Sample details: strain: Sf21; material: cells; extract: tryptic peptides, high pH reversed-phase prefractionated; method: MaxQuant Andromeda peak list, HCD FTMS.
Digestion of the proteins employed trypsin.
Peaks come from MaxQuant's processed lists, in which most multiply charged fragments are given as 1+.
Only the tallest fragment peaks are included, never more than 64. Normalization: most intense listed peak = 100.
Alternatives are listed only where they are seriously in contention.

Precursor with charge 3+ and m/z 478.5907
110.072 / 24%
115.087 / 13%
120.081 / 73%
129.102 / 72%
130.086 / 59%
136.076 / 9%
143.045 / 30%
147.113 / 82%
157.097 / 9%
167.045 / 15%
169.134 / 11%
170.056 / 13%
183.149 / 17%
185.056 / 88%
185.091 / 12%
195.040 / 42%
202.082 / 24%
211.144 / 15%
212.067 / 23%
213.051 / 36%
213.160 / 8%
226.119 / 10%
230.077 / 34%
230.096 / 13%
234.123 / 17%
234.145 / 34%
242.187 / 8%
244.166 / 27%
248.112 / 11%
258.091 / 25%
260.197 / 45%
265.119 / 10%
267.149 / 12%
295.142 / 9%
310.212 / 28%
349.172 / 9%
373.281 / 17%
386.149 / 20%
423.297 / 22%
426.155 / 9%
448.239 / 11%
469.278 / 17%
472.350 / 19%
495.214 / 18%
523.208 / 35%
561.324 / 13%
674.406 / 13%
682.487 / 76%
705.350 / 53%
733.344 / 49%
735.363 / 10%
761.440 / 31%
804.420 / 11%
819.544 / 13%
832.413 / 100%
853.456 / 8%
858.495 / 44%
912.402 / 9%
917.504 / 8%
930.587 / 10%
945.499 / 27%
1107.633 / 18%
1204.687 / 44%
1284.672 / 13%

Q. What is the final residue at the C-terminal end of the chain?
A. Lysine (K).

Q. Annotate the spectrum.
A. 147.113 = y1+ +K, 260.197 = y2+ +L, 373.281 = y3+ +I, 472.350 = y4+ +V, 682.487 = y6+ +PI, 819.544 = y7+ +H, 1107.633 = y9+ +C[Carbamidomethyl]Q, 1204.687 = y10+ +P, 230.077 = b2+ +DN, 129.102 = y1-H2O+, 130.086 = y1-NH3+, 242.187 = y2-H2O+, 212.067 = b2-H2O+, 213.051 = b2-NH3+, 202.082 = a2+, 310.212 = int PIV, 386.149 = int PC[Carbamidomethyl]Q, 423.297 = int PIVI, 426.155 = int C[Carbamidomethyl]QH, 523.208 = int PC[Carbamidomethyl]QH, 733.344 = int PC[Carbamidomethyl]QHPI, 110.072 = immonium H

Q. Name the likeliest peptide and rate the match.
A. DNPC[Carbamidomethyl]QHPIVILK
Est. probability: 0.99

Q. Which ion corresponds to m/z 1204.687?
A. That peak, m/z 1204.687, is y10+: the last 10 residues (PCQHPIVILK), charge 1+.

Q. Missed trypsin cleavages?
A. No missed sites.

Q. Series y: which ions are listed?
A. y1, y2, y3, y4, y6, y7, y9 and y10.

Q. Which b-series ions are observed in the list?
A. b2.